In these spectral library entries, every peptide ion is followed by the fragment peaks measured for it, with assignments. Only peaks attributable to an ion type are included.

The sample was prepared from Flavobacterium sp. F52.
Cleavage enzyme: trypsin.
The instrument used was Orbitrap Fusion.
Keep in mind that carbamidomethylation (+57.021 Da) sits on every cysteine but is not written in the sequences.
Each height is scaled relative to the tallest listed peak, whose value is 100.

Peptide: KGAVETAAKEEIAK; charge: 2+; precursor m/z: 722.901
713.90 ... 100 precursor-H2O^2+ | 658.85 ... 83 y13^2+ |
657.35 ... 50 b7 | 728.40 ... 46 b8 |
557.79 ... 45 b11^2+ | 650.35 ... 45 y13-NH3^2+ |
630.84 ... 36 y12^2+ iso1 | 649.85 ... 35 b13^2+ |
614.33 ... 34 b12^2+ | 485.27 ... 31 b5 |
630.34 ... 30 y12^2+ | 717.41 ... 29 y6 |
586.32 ... 29 b6 | 1089.57 ... 27 y10 |
356.23 ... 23 b4 | 328.23 ... 22 a4 |
589.32 ... 21 y5 | 571.31 ... 18 y5-H2O |
856.49 ... 16 b9 | 859.49 ... 15 y8 |
641.84 ... 14 b13-NH3^2+ iso1 | 460.27 ... 13 y4 |
960.53 ... 12 y9 | 605.32 ... 11 b12-H2O^2+ |
788.45 ... 11 y7 | 331.23 ... 11 y3 |
641.34 ... 11 b13-NH3^2+ | 711.37 ... 11 b8-NH3
Confidence in the match: very strong

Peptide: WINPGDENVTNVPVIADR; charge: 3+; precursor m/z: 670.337
335.70 ... 100 y6^2+ | 926.40 ... 84 b8 |
474.27 ... 72 y4 | 414.21 ... 54 b3 |
683.31 ... 45 b6 | 883.50 ... 43 y8 |
1025.47 ... 42 b9 | 573.33 ... 32 y5 |
769.45 ... 32 y7 | 984.55 ... 24 y9 |
272.18 ... 24 a2 | 855.43 ... 19 y16^2+ |
789.90 ... 18 y15-NH3^2+ | 665.31 ... 16 b6-H2O |
542.31 ... 15 y10^2+
Confidence in the match: very strong

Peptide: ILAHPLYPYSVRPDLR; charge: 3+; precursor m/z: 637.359
738.40 ... 100 y12^2+ | 288.20 ... 23 y2 |
407.28 ... 14 a4 | 538.62 ... 13 y13^3+ iso1 |
842.95 ... 11 y14^2+ iso1 | 842.45 ... 10 y14^2+ |
435.27 ... 10 b4 | 538.29 ... 9 y13^3+ |
811.94 ... 8 b14^2+ | 689.88 ... 7 y11^2+ |
806.93 ... 7 y13^2+ | 633.33 ... 7 y10^2+ |
551.80 ... 7 y9^2+ | 599.66 ... 7 y15^3+ |
561.97 ... 5 y14^3+ | 729.89 ... 4 y12-NH3^2+ |
500.28 ... 3 y4 | 322.19 ... 3 LAH internal |
532.32 ... 3 b5 | 780.47 ... 2 a7 |
808.46 ... 2 b7 | 631.36 ... 1 precursor-H2O^3+ |
988.52 ... 1 y8-NH3 | 797.92 ... 1 y13-H2O^2+ |
1102.60 ... 1 y9 | 543.29 ... 1 y9-NH3^2+ |
624.83 ... 1 y10-NH3^2+ | 645.40 ... 1 b6 |
899.00 ... 1 y15^2+ | 1085.57 ... 1 y9-NH3 |
374.20 ... 1 PLY internal
Confidence in the match: very strong

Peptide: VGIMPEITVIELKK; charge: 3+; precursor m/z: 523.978
585.36 ... 100 y10^2+ | 650.88 ... 32 y11^2+ |
830.53 ... 20 y7 | 630.41 ... 17 y5 |
735.94 ... 8 y13^2+ | 1169.71 ... 8 y10 |
943.61 ... 6 y8 | 517.33 ... 6 y4 |
729.49 ... 5 y6 | 627.32 ... 5 b6 |
471.23 ... 5 IMPE internal | 443.25 ... 4 EITV internal |
270.18 ... 4 b3 | 340.19 ... 4 PEI internal |
1072.66 ... 4 y9 | 401.22 ... 3 b4 |
540.30 ... 3 PEITV internal | 242.19 ... 3 a3 |
388.30 ... 2 y3 | 642.37 ... 2 y11-NH3^2+ |
227.10 ... 2 PE internal
Confidence in the match: very strong